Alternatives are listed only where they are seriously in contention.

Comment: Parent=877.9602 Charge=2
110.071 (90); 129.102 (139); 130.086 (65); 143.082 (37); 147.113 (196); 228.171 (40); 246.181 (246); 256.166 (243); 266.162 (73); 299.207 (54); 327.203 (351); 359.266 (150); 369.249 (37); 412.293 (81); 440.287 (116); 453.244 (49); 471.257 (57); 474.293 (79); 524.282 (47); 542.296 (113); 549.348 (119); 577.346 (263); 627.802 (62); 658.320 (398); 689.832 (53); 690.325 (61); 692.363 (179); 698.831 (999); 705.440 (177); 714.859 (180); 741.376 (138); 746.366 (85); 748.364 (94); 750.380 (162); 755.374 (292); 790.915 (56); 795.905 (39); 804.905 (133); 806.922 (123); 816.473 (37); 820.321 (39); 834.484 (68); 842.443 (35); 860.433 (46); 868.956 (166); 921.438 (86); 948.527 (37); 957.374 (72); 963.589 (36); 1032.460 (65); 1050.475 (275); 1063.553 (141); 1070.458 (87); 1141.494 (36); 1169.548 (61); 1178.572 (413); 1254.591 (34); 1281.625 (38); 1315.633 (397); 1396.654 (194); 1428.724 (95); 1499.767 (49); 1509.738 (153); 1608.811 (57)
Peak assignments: 147.11: y1, 246.18: y2, 359.27: y3, 474.29: y4, 692.36: y6, 921.44: y8, 1050.48: y9, 1178.57: y10, 1315.63: y11, 658.32: y11^2+, 1428.72: y12, 714.86: y12^2+, 750.38: y13^2+, 806.92: y14^2+, 842.44: y15^2+, 143.08: b2, 256.17: b3, 327.20: b4, 440.29: b5, 577.35: b6, 705.44: b7, 834.48: b8, 948.53: b9, 1063.55: b10, 1281.63: b12, 1396.65: b13, 698.83: b13^2+, 1509.74: b14, 755.37: b14^2+, 1608.81: b15, 804.91: b15^2+, 129.10: y1-H2O, 130.09: y1-NH3, 1032.46: y9-H2O, 741.38: y13-H2O^2+, 816.47: b8-H2O, 689.83: b13-H2O^2+, 746.37: b14-H2O^2+, 795.91: b15-H2O^2+, 228.17: a3, 299.21: a4, 412.29: a5, 549.35: a6, 868.96: precursor-H2O^2+, 266.16: internal-HK, 369.25: internal-ALAL, 110.07: immonium H
Candidate sequences:
#1 AALALHKENDSMDIVK [99%]
Calculated monoisotopic mass: 1753.9033 Da
Intensity explained: 88%
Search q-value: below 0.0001
Organism: Cellulophaga lytica
Neutral mass: 1753.906 Da

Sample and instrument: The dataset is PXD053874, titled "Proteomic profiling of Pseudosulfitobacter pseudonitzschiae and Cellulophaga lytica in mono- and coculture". Species in the dataset: Cellulophaga lytica and Pseudosulfitobacter pseudonitzschiae. Recorded for this sample: material: cells from agar colonies; medium: RMAR agar (1.2% agar). Cleavage enzyme: trypsin. The spectra come from Orbitrap Exploris 480, and fragmentation was by HCD.